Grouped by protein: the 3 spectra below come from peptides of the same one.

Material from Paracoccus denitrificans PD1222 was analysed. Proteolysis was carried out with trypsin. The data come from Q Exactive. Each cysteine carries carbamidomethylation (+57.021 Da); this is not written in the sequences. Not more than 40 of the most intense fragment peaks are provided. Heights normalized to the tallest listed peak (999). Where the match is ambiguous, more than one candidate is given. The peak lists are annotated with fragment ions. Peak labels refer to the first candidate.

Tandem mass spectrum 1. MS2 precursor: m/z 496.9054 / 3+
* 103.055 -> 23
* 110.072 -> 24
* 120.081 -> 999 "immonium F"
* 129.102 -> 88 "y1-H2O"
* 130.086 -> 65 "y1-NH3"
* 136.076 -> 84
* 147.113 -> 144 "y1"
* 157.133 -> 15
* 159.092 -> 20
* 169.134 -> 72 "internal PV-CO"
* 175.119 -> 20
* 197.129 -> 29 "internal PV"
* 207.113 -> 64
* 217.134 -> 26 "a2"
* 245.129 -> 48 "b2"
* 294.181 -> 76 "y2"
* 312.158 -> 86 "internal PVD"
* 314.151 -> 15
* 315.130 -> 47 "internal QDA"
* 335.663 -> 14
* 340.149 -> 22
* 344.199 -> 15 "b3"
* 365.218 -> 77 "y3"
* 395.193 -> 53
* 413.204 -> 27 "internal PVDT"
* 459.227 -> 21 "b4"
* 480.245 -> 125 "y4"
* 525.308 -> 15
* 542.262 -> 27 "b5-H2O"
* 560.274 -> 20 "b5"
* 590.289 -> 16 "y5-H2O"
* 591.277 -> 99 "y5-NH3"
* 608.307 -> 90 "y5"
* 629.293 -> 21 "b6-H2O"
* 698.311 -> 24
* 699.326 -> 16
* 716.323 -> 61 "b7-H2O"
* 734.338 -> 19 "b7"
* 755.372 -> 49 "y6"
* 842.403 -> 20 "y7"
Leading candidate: FPVDTSSFQDAFK, firm, 99%

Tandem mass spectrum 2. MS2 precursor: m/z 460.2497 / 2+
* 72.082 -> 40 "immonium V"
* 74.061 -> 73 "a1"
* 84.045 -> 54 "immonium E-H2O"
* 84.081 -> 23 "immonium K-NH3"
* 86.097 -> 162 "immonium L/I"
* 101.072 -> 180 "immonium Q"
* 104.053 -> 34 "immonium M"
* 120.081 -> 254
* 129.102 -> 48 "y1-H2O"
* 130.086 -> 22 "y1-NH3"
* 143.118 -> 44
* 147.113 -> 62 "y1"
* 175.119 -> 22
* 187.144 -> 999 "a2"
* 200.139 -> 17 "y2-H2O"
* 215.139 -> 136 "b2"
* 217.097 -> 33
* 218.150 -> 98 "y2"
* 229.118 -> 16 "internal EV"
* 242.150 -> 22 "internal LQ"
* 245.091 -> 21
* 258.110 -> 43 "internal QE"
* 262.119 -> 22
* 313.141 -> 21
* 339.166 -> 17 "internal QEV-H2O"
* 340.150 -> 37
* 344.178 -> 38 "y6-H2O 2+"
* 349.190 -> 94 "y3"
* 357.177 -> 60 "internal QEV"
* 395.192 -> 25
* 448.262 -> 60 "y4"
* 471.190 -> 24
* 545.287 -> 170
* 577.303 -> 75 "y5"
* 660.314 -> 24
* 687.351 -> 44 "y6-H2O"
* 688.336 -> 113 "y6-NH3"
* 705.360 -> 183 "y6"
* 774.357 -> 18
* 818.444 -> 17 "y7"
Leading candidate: TLQEVMAK, firm, 99%

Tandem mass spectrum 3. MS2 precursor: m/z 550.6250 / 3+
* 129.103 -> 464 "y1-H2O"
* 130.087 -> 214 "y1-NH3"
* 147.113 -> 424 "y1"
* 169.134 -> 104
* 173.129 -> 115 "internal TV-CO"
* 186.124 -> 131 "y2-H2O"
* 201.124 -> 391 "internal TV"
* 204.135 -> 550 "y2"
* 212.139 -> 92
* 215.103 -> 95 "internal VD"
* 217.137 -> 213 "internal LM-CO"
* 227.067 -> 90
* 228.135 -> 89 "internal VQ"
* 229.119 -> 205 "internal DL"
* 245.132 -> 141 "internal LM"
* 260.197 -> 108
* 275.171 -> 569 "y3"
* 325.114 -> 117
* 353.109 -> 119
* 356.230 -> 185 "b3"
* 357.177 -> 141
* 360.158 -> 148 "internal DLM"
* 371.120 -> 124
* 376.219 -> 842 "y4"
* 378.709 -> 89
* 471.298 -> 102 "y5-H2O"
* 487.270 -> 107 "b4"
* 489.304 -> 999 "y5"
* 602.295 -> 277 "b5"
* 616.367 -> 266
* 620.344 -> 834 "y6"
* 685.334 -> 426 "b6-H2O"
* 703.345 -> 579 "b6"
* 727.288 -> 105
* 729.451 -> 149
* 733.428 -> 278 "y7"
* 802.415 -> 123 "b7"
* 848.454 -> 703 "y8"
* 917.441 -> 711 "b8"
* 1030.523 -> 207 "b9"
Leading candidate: KVQMDTVDLMLTAGK, firm, 99%

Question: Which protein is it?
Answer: Phasin (Pden_0959, A1B0M6).

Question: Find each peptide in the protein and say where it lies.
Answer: TLQEVMAK (10-17), FPVDTSSFQDAFK (18-30), KVQMDTVDLMLTAGK (106-120).

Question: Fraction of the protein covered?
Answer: That is 36 of 157 residues, so 23%.